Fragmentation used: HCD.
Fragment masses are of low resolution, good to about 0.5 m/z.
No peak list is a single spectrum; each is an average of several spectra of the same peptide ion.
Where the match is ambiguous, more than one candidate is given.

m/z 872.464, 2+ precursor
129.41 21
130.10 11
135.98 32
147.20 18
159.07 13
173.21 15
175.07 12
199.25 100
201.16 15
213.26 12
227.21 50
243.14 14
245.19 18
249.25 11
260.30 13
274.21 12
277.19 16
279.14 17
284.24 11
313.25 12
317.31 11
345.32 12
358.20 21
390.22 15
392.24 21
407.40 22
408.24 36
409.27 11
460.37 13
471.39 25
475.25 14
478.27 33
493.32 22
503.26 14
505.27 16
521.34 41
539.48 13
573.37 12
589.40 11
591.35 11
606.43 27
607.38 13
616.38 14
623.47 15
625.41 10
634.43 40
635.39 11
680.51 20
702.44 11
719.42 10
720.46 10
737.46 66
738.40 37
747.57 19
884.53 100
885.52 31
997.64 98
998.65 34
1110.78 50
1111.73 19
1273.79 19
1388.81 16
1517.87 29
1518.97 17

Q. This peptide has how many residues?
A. 15 residues in total.

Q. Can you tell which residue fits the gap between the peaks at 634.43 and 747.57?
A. The interval measures 113.14 and matches leucine or isoleucine (L/I), residue mass 113.08.

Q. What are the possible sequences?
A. IIEDYIIFGGSEFLK 0.99

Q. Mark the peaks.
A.
130.10 → y1-NH3+
147.20 → y1+
199.25 → a2+
227.21 → b2+
260.30 → y2+
407.40 → y3+
471.39 → b4+
606.43 → a5+ or y5-NH3+
616.38 → b5-H2O+
623.47 → y5+
634.43 → b5+
635.39 → b5+ isotope
680.51 → y6+
719.42 → a6+ or y7-H2O+
737.46 → y7+
738.40 → y7+ isotope
747.57 → b6+
884.53 → y8+
885.52 → y8+ isotope
997.64 → y9+
998.65 → y9+ isotope
1110.78 → y10+
1111.73 → y10+ isotope
1273.79 → y11+
1388.81 → y12+
1517.87 → y13+
1518.97 → y13+ isotope